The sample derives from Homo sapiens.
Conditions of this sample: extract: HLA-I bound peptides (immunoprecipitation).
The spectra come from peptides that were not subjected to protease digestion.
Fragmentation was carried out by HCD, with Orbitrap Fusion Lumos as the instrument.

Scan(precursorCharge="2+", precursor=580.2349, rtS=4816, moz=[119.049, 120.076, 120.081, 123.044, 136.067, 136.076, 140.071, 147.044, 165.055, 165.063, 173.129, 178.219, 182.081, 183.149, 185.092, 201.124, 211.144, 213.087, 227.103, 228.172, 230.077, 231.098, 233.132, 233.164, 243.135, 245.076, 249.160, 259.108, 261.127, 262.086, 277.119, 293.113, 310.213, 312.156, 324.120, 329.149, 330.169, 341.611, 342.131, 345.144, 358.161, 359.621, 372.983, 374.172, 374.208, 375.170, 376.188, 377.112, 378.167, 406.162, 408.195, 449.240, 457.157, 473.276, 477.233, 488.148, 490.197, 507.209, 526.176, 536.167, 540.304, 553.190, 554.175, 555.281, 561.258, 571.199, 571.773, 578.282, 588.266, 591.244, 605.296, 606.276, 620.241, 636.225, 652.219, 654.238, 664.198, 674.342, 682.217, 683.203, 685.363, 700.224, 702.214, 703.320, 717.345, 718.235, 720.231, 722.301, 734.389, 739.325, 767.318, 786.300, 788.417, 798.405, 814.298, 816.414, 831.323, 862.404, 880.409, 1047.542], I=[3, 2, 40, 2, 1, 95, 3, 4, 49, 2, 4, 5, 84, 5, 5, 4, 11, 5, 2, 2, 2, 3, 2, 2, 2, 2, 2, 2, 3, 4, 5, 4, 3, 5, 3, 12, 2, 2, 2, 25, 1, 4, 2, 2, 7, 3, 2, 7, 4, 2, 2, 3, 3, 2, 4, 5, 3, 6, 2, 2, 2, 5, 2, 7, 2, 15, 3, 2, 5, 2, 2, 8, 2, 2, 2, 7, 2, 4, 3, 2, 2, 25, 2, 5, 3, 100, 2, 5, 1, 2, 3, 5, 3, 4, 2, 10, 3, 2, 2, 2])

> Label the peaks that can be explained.
F immonium (120.081); Y immonium (136.076); y1 (182.081); a2 (185.092); b2 (213.087); int. DN (230.077); int. TE (231.098); int. M[+15.9949]L-CO (233.132); int. ED (245.076); int. M[+15.9949]L (261.127); int. NM[+15.9949] (262.086); b3-H2O (324.120); y2 (329.149); b3 (342.131); int. NM[+15.9949]L (375.170); int. DNM[+15.9949] (377.112); int. M[+15.9949]LF (408.195); b4 (457.157); int. DNM[+15.9949]L (490.197); b5-H2O (553.190); b5-NH3 (554.175); b5 (571.199); b6-CH4SO (654.238); b6-H2O (700.224); b6 (718.235); b7-CH4SO (767.318); b7-NH3 (814.298); b7 (831.323)

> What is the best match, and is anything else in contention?
1. [-17.0265]-QTEDNM[+15.9949]LFY: very strong

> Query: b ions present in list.
b2, b3, b4, b5, b6 and b7.

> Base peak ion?
m/z 718.235 is due to b6, that is, the first 6 residues (QTEDNM), charge 1+.

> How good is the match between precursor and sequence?
With a calculated m/z of 580.2342, the error comes to +1.1 ppm.